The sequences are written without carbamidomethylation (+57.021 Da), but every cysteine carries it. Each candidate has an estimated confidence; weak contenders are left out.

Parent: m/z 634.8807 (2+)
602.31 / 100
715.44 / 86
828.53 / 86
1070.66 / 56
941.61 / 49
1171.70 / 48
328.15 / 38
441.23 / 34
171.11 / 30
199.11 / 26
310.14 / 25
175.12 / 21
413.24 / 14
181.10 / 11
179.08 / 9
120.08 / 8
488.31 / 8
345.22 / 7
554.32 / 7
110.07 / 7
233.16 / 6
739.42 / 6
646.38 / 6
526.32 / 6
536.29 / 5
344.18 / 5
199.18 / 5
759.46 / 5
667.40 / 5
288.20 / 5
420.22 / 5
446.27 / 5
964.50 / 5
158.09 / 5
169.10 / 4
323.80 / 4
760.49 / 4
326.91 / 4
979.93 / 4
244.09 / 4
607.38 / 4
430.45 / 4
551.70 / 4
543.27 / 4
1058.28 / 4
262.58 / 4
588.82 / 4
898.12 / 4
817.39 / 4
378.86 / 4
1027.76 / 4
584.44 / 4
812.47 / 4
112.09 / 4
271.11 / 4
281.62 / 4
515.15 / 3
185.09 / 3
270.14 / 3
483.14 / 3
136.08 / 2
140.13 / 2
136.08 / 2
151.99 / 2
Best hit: PTELLLNSLIR, 99%
Mods: none; Chemical formula: C57H101N15O17; Monoisotopic mass: 1267.7500 Da; Matched intensity: 66%; Residues whose order the peaks leave open: S8-L9
Marked peaks: 715.44 -> y6+; 828.53 -> y7+; 1070.66 -> y9+; 941.61 -> y8+; 1171.70 -> y10+; 328.15 -> b3+; 441.23 -> b4+; 171.11 -> a2+; 199.11 -> b2+; 310.14 -> b3-H2O+; 175.12 -> y1+; 413.24 -> a4+; 181.10 -> b2-H2O+; 488.31 -> y4+; 554.32 -> b5+; 526.32 -> a5+; 667.40 -> b6+; 288.20 -> y2+; 158.09 -> y1-NH3+; 112.09 -> immonium R-NH3

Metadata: Recorded for this sample: run type: standard. Spectra were acquired by HCD fragmentation. Origin: chemical peptide synthesis.